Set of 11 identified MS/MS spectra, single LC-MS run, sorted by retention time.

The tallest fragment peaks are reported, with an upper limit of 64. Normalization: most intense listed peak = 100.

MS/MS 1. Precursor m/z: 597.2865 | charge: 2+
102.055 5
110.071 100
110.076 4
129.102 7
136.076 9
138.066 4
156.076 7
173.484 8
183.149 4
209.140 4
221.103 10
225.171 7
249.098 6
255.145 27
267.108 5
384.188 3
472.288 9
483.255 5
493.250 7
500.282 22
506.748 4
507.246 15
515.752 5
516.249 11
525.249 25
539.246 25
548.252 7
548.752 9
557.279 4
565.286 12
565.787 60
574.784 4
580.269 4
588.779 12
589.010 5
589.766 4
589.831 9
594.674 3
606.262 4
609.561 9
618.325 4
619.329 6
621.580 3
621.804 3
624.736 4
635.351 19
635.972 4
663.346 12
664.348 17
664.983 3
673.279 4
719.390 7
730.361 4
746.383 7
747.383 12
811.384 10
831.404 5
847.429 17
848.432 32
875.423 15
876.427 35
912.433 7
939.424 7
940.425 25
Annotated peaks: y2+ = 255.145 | y3+ = 384.188 | b4+ = 500.282 | b5+ = 663.346 | b7+ = 939.424 | b4-NH3+ = 483.255 | b6-CH4SO+ = 746.383 | b7-CH4SO+ = 875.423 | a4+ = 472.288 | a5+ = 635.351 | parent-CH4SO++ = 565.286 | int. ITEY = 507.246 | immonium E = 102.055 | immonium H = 110.071 | immonium Y = 136.076
Best hit: RITEYM(ox)EHV
Confidence: highly likely, 95%
Modifications: oxidation on M6
Source protein: Oxysterol-binding protein-related protein 2 (OSBPL2, Q9H1P3)
Position in protein: 106-114
Taxon: Homo sapiens
Measured neutral mass: 1192.558 Da
Order not fixed by the main ion series: R1-E4, H8-V9

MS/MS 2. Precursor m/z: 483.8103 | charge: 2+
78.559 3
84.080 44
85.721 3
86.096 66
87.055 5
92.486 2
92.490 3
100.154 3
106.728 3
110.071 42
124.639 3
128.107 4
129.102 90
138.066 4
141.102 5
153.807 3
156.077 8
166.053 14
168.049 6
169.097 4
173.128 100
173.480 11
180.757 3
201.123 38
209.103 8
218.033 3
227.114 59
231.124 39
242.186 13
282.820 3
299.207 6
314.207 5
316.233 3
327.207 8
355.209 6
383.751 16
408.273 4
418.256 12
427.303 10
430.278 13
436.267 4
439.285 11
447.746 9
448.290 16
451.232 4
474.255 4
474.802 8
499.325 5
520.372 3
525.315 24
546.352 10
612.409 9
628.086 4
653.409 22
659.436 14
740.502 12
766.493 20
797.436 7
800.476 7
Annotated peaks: y2+ = 227.114 | y3+ = 355.209 | y5+ = 525.315 | y6+ = 653.409 | y6++ = 327.207 | y7+ = 766.493 | y7++ = 383.751 | b2+ = 201.123 | b3+ = 314.207 | b5+ = 499.325 | b6+ = 612.409 | b7+ = 740.502 | b8++ = 439.285 | y2-H2O+ = 209.103 | b8-H2O++ = 430.278 | a2+ = 173.128 | parent-H2O++ = 474.802 | int. LK = 242.186 | int. LKG = 299.207 | int. KGLK = 427.303 | int. GLKH = 436.267 | immonium K-NH3 = 84.080 | immonium L/I = 86.096 | immonium H = 110.071
Best hit: SLLKGLKHA
Confidence: almost certain, 99%
Modifications: none
Measured neutral mass: 965.606 Da
Order not fixed by the main ion series: S1-L2

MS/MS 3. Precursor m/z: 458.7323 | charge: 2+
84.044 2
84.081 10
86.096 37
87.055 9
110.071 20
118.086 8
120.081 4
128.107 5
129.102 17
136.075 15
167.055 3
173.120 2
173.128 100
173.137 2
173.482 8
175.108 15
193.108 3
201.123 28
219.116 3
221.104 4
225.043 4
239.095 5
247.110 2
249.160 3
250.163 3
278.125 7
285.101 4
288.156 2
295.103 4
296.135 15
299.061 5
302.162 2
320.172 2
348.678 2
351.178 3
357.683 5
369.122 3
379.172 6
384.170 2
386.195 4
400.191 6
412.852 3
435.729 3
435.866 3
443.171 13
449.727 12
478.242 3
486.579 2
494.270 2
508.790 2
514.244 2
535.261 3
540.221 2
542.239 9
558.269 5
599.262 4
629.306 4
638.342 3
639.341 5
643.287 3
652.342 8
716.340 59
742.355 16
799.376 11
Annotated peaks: y1+ = 118.086 | y2+ = 175.108 | y5+ = 558.269 | y6+ = 629.306 | y7+ = 716.340 | b2+ = 201.123 | b3+ = 288.156 | b6+ = 643.287 | b7+ = 742.355 | b8+ = 799.376 | b8++ = 400.191 | y5-CH4SO+ = 494.270 | y7-CH4SO+ = 652.342 | b5-H2O+ = 478.242 | a2+ = 173.128 | parent-H2O++ = 449.727 | int. M(ox)V-CO = 219.116 | int. M(ox)V = 247.110 | int. SAH-H2O = 278.125 | int. HM(ox) = 285.101 | int. SAH = 296.135 | int. HM(ox)V = 384.170 | int. SAHM(ox) = 443.171 | immonium L/I = 86.096 | immonium H = 110.071
Best hit: SLSAHM(ox)VGV
Confidence: almost certain, 99%
Modifications: oxidation on M6
Source protein: Palmitoyltransferase ZDHHC8 (ZDHHC8, Q9ULC8)
Position in protein: 155-163
Taxon: Homo sapiens
Measured neutral mass: 915.450 Da
Order not fixed by the main ion series: S1-L2, H5-M6

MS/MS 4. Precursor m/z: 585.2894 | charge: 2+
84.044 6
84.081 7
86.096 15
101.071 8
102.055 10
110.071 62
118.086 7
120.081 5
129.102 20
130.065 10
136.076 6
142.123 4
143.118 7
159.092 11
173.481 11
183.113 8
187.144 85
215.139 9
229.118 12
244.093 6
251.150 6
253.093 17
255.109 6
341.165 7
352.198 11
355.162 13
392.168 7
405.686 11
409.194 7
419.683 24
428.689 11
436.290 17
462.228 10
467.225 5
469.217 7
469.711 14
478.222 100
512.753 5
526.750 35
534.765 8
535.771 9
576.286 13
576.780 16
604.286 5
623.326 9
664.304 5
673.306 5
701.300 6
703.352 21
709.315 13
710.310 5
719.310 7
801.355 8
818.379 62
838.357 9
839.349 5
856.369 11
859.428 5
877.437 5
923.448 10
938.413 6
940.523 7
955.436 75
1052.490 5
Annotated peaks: y1+ = 118.086 | y5+ = 703.352 | y6+ = 818.379 | y7+ = 955.436 | y7++ = 478.222 | y8++ = 534.765 | b2+ = 215.139 | b3+ = 352.198 | b4+ = 467.225 | b5+ = 623.326 | b7+ = 923.448 | b7++ = 462.228 | b8+ = 1052.490 | b8++ = 526.750 | y2-H2O+ = 229.118 | y6-NH3+ = 801.355 | y7-NH3+ = 938.413 | y7-H2O++ = 469.217 | y7-NH3++ = 469.711 | a2+ = 187.144 | parent-H2O++ = 576.286 | parent-NH3++ = 576.780 | int. NE = 244.093 | int. LH = 251.150 | int. HD = 253.093 | int. HDR = 409.194 | immonium E-H2O = 84.044 | immonium L/I = 86.096 | immonium E = 102.055 | immonium H = 110.071 | immonium W = 159.092
Best hit: TLHDRWNEV
Confidence: almost certain, 99%
Modifications: none
Source protein: Kinesin-like protein KIF13A (KIF13A, Q9H1H9)
Position in protein: 977-985
Taxon: Homo sapiens
Measured neutral mass: 1168.564 Da
Order not fixed by the main ion series: W6-N7

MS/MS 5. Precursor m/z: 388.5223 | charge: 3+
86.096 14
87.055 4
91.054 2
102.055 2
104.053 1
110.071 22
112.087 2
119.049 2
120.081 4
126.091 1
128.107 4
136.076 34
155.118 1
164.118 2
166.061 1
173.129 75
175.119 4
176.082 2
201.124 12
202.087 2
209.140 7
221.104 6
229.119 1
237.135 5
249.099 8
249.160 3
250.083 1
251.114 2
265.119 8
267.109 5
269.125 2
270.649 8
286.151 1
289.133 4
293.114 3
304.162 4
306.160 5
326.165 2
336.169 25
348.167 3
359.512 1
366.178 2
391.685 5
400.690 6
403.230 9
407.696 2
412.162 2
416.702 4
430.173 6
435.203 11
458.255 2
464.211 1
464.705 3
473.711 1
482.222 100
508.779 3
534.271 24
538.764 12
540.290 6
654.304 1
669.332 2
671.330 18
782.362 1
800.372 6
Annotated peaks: y2+ = 306.160 | y3+ = 435.203 | y4+ = 534.271 | y5+ = 671.330 | y5++ = 336.169 | y6+ = 800.372 | y6++ = 400.690 | y7++ = 482.222 | y8++ = 538.764 | y8+++ = 359.512 | b2+ = 201.124 | y2-NH3+ = 289.133 | y5-NH3+ = 654.304 | y6-H2O+ = 782.362 | y6-H2O++ = 391.685 | y7-NH3++ = 473.711 | a2+ = 173.129 | int. HV-CO = 209.140 | int. VE = 229.119 | int. HV = 237.135 | int. EH-H2O = 249.099 | int. YE-CO = 265.119 | int. EH = 267.109 | int. ER = 286.151 | int. YE = 293.114 | int. EHV-H2O = 348.167 | int. EHV = 366.178 | int. YEH-H2O = 412.162 | int. YEH = 430.173 | immonium L/I = 86.096 | immonium E = 102.055 | immonium M = 104.053 | immonium H = 110.071 | immonium R-NH3 = 112.087 | immonium Y = 136.076
Best hit: SLYEHVERM
Confidence: almost certain, 99%
Modifications: none
Source protein: Pleckstrin homology domain-containing family M member 1 (PLEKHM1, Q9Y4G2)
Position in protein: 907-915
Taxon: Homo sapiens
Measured neutral mass: 1162.545 Da
Order not fixed by the main ion series: R8-M9

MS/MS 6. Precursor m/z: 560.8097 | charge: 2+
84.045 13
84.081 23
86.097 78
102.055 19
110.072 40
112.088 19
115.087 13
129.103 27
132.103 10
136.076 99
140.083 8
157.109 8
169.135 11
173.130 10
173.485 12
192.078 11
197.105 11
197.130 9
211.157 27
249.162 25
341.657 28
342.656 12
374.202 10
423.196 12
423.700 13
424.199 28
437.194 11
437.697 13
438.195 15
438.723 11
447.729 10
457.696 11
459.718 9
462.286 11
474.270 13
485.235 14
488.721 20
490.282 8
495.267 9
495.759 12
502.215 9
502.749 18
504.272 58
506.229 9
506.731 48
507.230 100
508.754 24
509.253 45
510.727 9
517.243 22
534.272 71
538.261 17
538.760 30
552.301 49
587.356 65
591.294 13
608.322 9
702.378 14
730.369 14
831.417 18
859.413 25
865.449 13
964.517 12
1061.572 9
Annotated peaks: y1+ = 132.103 | y5+ = 587.356 | y6+ = 702.378 | y7+ = 865.449 | y8+ = 964.517 | b4+ = 534.272 | b5+ = 591.294 | b6++ = 374.202 | b7++ = 438.723 | b8++ = 495.267 | b4-NH3+ = 517.243 | b6-NH3+ = 730.369 | b7-NH3+ = 859.413 | parent-NH3++ = 552.301 | immonium E-H2O = 84.045 | immonium L/I = 86.097 | immonium E = 102.055 | immonium R-NH3 = 112.088 | immonium Y = 136.076
Best hit: RVYDGREIL
Confidence: almost certain, 99%
Modifications: none
Source protein: Retinoblastoma-binding protein 5 (RBBP5, Q15291)
Position in protein: 223-231
Taxon: Homo sapiens
Measured neutral mass: 1119.605 Da
Order not fixed by the main ion series: none

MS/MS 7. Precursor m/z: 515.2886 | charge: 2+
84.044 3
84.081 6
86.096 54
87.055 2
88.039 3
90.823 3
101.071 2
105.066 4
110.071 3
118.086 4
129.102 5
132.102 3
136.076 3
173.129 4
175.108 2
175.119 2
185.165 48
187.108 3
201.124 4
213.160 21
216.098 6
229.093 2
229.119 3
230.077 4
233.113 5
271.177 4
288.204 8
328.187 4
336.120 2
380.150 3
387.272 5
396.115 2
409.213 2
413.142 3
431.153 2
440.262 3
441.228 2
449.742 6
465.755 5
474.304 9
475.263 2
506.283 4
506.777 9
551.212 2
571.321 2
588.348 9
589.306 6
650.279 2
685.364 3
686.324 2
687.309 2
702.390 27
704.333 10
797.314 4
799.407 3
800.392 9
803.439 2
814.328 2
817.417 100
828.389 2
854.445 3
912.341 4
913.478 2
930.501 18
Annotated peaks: y1+ = 132.102 | y2+ = 288.204 | y3+ = 387.272 | y4+ = 474.304 | y5+ = 588.348 | y6+ = 702.390 | y7+ = 817.417 | y7++ = 409.213 | y8+ = 930.501 | y8++ = 465.755 | b2+ = 213.160 | b3+ = 328.187 | b8++ = 449.742 | y2-NH3+ = 271.177 | y5-NH3+ = 571.321 | y6-NH3+ = 685.364 | y7-H2O+ = 799.407 | y7-NH3+ = 800.392 | y8-NH3+ = 913.478 | b8-NH3++ = 441.228 | a2+ = 185.165 | parent-H2O++ = 506.283 | parent-NH3++ = 506.777 | int. SV = 187.108 | int. LD-CO = 201.124 | int. NN = 229.093 | int. LD = 229.119 | int. DN = 230.077 | int. DNNS = 431.153 | immonium L/I = 86.096 | immonium N = 87.055 | immonium D = 88.039
Best hit: VLDNNSVRL
Confidence: almost certain, 99%
Modifications: none
Source protein: Mitochondrial ubiquitin ligase activator of NFKB 1 (MUL1, Q969V5)
Position in protein: 202-210
Taxon: Homo sapiens
Measured neutral mass: 1028.563 Da
Order not fixed by the main ion series: none

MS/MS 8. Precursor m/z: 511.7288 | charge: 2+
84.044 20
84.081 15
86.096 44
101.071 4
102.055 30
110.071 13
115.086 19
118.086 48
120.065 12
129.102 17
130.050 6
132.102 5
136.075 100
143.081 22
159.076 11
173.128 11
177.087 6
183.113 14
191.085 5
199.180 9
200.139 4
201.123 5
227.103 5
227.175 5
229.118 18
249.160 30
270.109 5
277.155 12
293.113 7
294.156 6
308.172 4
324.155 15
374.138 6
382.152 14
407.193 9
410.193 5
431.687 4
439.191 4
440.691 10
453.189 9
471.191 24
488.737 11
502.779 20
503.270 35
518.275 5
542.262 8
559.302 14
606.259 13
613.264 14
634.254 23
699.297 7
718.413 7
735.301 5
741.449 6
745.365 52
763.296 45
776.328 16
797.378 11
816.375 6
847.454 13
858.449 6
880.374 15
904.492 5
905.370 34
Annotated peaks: y1+ = 118.086 | y3+ = 410.193 | y7+ = 880.374 | b2+ = 143.081 | b6+ = 613.264 | b7+ = 776.328 | b8+ = 905.370 | y2-H2O+ = 229.118 | y7-CH4SO+ = 816.375 | a2+ = 115.086 | int. PPE = 324.155 | int. PEM(ox) = 374.138 | int. PPEM(ox) = 471.191 | int. PPEM(ox)Y = 634.254 | int. PPEM(ox)YE = 763.296 | immonium E-H2O = 84.044 | immonium E = 102.055 | immonium Y = 136.075
Best hit: AAPPEM(ox)YEV
Confidence: almost certain, 98%
Modifications: oxidation on M6
Source protein: Rho guanine nucleotide exchange factor 2 (ARHGEF2, Q92974)
Position in protein: 543-551
Taxon: Homo sapiens
Measured neutral mass: 1021.443 Da
Order not fixed by the main ion series: P3-M6

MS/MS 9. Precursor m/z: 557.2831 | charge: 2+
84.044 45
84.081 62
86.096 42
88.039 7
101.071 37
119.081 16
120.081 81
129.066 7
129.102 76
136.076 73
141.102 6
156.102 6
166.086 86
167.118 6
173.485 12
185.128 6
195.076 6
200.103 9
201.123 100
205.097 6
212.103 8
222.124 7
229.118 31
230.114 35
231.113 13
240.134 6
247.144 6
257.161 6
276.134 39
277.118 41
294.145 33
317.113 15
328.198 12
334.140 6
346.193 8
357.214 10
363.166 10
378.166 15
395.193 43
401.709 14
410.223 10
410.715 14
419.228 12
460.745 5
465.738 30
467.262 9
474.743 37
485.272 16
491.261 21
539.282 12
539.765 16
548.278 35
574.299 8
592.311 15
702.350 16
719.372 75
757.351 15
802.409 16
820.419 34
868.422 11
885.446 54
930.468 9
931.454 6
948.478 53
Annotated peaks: y1+ = 166.086 | y2+ = 294.145 | y3+ = 395.193 | y6+ = 757.351 | y7+ = 885.446 | b2+ = 229.118 | b3+ = 357.214 | b4+ = 485.272 | b6+ = 719.372 | b7+ = 820.419 | b7++ = 410.715 | b8+ = 948.478 | b8++ = 474.743 | y2-H2O+ = 276.134 | y2-NH3+ = 277.118 | y3-NH3+ = 378.166 | y7-NH3+ = 868.422 | y8-NH3++ = 491.261 | b4-H2O+ = 467.262 | b5-NH3+ = 539.282 | b6-NH3+ = 702.350 | b7-H2O+ = 802.409 | b7-H2O++ = 401.709 | b8-H2O+ = 930.468 | b8-NH3+ = 931.454 | b8-H2O++ = 465.738 | a1+ = 88.039 | a2+ = 201.123 | parent-H2O++ = 548.278 | int. QA = 200.103 | int. TQ-H2O = 212.103 | int. TQ = 230.114 | int. KQ = 257.161 | int. KQA = 328.198 | int. QAY = 363.166 | immonium Q-NH3 = 84.044 | immonium K-NH3 = 84.081 | immonium L/I = 86.096 | immonium Q = 101.071 | immonium F = 120.081 | immonium Y = 136.076
Best hit: DIKQAYTQF
Confidence: almost certain, 99%
Modifications: none
Source protein: Proteasome subunit alpha type-4 (PSMA4, P25789)
Position in protein: 116-124
Taxon: Homo sapiens
Measured neutral mass: 1112.552 Da
Order not fixed by the main ion series: D1-I2, A5-Y6

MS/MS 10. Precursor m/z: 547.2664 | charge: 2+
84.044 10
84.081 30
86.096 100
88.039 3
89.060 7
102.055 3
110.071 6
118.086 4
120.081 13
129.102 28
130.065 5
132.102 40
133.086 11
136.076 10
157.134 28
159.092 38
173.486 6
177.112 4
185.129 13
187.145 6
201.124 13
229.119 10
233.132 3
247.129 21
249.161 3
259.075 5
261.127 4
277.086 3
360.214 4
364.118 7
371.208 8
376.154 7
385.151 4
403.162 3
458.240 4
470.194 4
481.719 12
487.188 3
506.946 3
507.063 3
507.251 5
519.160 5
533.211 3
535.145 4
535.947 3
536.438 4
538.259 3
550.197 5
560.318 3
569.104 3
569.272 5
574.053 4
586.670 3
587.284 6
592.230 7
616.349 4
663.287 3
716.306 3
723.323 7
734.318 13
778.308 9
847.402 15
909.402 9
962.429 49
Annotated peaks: y1+ = 132.102 | y2+ = 247.129 | y3+ = 360.214 | y4+ = 507.251 | y6+ = 723.323 | y7+ = 909.402 | b2+ = 185.129 | b3+ = 371.208 | b4+ = 458.240 | b5+ = 587.284 | b6+ = 734.318 | b7+ = 847.402 | b8+ = 962.429 | y2-H2O+ = 229.119 | b5-H2O+ = 569.272 | b6-H2O+ = 716.306 | a2+ = 157.134 | parent-H2O++ = 538.259 | int. M(ox)L-CO = 233.132 | int. EM(ox)-H2O = 259.075 | int. M(ox)L = 261.127 | int. EM(ox) = 277.086 | int. SEM(ox) = 364.118 | int. M(ox)LD = 376.154 | int. WSE-H2O = 385.151 | int. WSE = 403.162 | int. WSEM(ox) = 550.197 | immonium E-H2O = 84.044 | immonium L/I = 86.096 | immonium D = 88.039 | immonium E = 102.055 | immonium W = 159.092
Best hit: ALWSEM(ox)LDI
Confidence: almost certain, 99%
Modifications: oxidation on M6
Source protein: Neuroepithelial cell-transforming gene 1 protein (NET1, Q7Z628)
Position in protein: 154-162
Taxon: Homo sapiens
Measured neutral mass: 1092.518 Da
Order not fixed by the main ion series: A1-L2

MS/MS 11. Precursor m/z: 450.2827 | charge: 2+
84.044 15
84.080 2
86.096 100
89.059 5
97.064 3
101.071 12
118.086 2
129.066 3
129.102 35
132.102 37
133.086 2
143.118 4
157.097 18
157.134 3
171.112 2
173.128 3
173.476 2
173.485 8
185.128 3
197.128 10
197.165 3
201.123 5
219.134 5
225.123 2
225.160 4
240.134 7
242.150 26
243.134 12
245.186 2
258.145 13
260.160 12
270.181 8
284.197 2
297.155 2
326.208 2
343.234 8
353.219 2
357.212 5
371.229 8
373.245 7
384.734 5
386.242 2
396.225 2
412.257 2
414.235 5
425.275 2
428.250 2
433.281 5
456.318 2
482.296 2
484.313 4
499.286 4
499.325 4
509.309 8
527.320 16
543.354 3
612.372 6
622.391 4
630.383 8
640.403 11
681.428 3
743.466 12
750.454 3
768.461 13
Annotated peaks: y1+ = 132.102 | y2+ = 260.160 | y3+ = 373.245 | y5+ = 543.354 | y6+ = 630.383 | y7+ = 743.466 | b2+ = 157.097 | b3+ = 270.181 | b4+ = 357.212 | b5+ = 414.235 | b6+ = 527.320 | b7+ = 640.403 | b8+ = 768.461 | y2-H2O+ = 242.150 | y2-NH3+ = 243.134 | y6-H2O+ = 612.372 | b5-H2O+ = 396.225 | b6-H2O+ = 509.309 | b7-H2O+ = 622.391 | b8-H2O+ = 750.454 | a2+ = 129.102 | a5+ = 386.242 | a6+ = 499.325 | int. GL-CO = 143.118 | int. GL = 171.112 | int. LS-CO = 173.128 | int. LS = 201.123 | int. LSG-H2O = 240.134 | int. LSG = 258.145 | int. GLI = 284.197 | int. LSGL = 371.229 | int. GLIQ = 412.257 | immonium Q-NH3 = 84.044 | immonium L/I = 86.096 | immonium Q = 101.071
Best hit: GVLSGLIQI
Confidence: almost certain, 99%
Modifications: none
Source protein: Protein SAAL1 (SAAL1, Q96ER3)
Position in protein: 38-46
Taxon: Homo sapiens
Measured neutral mass: 898.551 Da
Order not fixed by the main ion series: G1-V2

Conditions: organism=Homo sapiens. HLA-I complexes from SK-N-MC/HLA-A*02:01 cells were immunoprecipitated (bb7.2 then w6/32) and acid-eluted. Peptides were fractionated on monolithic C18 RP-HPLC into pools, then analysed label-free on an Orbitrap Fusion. Sample conditions: run type: fraction series; strain: SK-N-MC expressing HLA-A*02:01; material: cells; health: Ewing sarcoma; treatment: interferon gamma; dose: 100 IU/mL; time: 24 h; extract: HLA class I peptides (bb7.2 immunoprecipitation); fraction: 7. The experiment did not involve protease digestion of the sample. Tandem mass spectra were obtained on Orbitrap Fusion by means of HCD fragmentation.